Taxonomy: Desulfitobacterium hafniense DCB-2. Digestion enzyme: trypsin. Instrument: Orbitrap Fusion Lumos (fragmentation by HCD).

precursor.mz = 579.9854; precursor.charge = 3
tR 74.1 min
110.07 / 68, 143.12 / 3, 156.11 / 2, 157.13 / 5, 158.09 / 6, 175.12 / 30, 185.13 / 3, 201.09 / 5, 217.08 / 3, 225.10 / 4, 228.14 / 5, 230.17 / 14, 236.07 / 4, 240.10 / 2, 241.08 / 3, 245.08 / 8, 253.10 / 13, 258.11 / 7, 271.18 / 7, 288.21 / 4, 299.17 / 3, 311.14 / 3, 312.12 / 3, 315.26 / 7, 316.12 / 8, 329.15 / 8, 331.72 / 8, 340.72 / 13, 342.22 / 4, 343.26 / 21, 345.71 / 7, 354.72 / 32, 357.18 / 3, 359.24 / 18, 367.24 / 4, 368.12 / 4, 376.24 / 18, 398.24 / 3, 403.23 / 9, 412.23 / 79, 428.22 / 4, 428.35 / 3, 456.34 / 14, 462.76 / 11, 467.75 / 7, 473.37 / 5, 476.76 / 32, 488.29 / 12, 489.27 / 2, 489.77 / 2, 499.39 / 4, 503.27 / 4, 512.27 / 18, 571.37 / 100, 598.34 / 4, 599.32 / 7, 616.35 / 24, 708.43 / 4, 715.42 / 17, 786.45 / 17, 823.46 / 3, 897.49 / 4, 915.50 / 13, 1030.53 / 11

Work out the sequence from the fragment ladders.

For the precursor at m/z 579.9854 in charge state 3+, the neutral mass is 1736.934 Da.

y ladder as read from the C-terminus, with water plus a proton (19.018) as the base:
y1 175.12: +156.10 = R
y2 288.21: +113.09 = L/I
y3 359.24: +71.03 = A
y4 488.29: +129.05 = E
y5 616.35: +128.06 = Q
y6 715.42: +99.07 = V
y7 786.45: +71.03 = A
y8 915.50: +129.05 = E
y9 1030.53: +115.03 = D
Spacing between the final y ion and MH+: 707.41 = a gap (residues unknown)

From a start of one proton (1.007), the b ions read from the N-terminal end:
b1 343.26: +342.25 = L/I with the terminal +229.16
b2 456.34: +113.08 = L/I
b3 571.37: +115.03 = D
b4 708.43: +137.06 = H
b5 823.46: +115.03 = D

Matched peptide: (+229.16)-LIDHDEAVQEAIR. Calculated mass: 1736.926 Da. Note that the steps do not separate L from I.

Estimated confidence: 99%
What each peak is:
110.07 → imm(H)
157.13 → int AI-CO
158.09 → y1-NH3
175.12 → y1
185.13 → int AI
201.09 → int EA
217.08 → int DE-CO
225.10 → int DH-CO
228.14 → int VQ
230.17 → intact tag
240.10 → int QE-H2O
245.08 → int DE
253.10 → int DH
258.11 → int QE
271.18 → y2-NH3
288.21 → y2
299.17 → int AVQ
311.14 → int QEA-H2O
315.26 → a1
316.12 → int DEA
329.15 → int QEA
342.22 → y3-NH3
343.26 → b1
345.71 → b4-H2O++
354.72 → b4++
357.18 → int VQE
359.24 → y3
368.12 → int DHD
403.23 → b5-H2O++
412.23 → b5++
428.22 → int EAVQ
428.35 → a2
456.34 → b2
467.75 → b6-H2O++
476.76 → b6++
488.29 → y4
503.27 → b7-H2O++
512.27 → b7++
571.37 → b3
598.34 → y5-H2O
599.32 → y5-NH3
616.35 → y5
708.43 → b4
715.42 → y6
786.45 → y7
823.46 → b5
897.49 → y8-H2O
915.50 → y8
1030.53 → y9